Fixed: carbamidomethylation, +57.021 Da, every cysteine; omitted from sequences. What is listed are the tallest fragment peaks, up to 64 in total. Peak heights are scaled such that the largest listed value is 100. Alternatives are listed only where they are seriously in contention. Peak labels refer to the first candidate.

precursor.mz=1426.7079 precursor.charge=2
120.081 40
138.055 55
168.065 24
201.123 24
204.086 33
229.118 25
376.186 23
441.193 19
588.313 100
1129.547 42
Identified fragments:
120.081 → immonium F
201.123 → a2
229.118 → b2
376.186 → b3
588.313 → y5
1129.547 → y10
ID: EVFAPTSIFQDDFIIPDISEPGTWK - 0.60 / other - 0.40
Observed mass: 2851.401 Da

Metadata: The sample material stems from Rattus norvegicus. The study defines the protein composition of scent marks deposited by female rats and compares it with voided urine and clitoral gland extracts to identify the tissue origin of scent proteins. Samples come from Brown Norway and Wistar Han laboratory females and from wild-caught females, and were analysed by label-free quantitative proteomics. Conditions of this sample: method: nanoLC-MS/MS, data-dependent acquisition, label-free. Cleavage enzyme: trypsin.